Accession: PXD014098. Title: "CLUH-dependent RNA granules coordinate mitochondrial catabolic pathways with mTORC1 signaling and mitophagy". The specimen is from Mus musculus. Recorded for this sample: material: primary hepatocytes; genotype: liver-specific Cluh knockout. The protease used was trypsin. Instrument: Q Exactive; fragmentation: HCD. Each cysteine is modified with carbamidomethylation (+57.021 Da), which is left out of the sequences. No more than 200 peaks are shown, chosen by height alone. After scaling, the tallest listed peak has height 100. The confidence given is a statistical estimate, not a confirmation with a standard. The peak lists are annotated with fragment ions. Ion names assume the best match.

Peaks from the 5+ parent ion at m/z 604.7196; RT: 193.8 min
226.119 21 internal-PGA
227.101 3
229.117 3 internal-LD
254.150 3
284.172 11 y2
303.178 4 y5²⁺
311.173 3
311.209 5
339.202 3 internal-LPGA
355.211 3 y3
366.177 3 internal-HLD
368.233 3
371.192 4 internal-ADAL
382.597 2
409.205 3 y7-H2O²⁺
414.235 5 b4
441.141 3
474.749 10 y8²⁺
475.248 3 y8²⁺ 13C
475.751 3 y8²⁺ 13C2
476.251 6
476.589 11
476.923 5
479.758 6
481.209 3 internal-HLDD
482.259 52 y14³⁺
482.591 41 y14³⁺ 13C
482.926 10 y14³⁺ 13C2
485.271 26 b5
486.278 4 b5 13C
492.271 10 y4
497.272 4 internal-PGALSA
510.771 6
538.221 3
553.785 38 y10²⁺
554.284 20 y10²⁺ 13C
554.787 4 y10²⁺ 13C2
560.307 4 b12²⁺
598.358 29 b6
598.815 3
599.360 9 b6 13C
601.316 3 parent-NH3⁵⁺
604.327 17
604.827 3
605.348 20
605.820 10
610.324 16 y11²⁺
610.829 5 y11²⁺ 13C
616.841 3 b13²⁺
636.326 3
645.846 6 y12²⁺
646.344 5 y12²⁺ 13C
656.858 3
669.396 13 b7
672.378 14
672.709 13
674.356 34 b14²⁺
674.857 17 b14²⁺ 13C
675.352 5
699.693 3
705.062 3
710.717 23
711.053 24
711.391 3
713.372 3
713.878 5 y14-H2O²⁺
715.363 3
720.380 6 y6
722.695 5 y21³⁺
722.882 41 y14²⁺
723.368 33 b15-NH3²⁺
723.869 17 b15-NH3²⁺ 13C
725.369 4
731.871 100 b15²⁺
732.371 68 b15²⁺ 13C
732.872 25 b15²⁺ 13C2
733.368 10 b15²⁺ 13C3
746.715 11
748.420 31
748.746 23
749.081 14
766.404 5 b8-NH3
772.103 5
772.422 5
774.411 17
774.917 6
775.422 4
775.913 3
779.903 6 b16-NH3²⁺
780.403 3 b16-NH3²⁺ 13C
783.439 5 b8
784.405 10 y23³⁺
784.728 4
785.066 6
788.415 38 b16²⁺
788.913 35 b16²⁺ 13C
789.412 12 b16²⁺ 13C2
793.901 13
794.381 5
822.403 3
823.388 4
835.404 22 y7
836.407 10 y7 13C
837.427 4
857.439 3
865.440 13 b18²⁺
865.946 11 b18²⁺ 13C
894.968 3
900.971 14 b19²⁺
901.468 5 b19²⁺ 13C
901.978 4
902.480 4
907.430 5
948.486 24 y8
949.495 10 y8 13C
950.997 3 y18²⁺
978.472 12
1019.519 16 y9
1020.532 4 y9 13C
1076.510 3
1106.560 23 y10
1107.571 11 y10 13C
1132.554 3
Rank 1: KVADALANAAGHLDDLPGALSALS[+27.9949]DLHAHK
Match confidence: fairly confident, 90%
Modified residues: formylation on S24
Elemental formula: C131H211N39O43
Explained intensity: 71%
Cleavages seen: 22 of 29
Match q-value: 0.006
Neutral mass: 3018.562 Da
Stretches of unproven order: K1-D4, A10-H12, P17-G18, H29-K30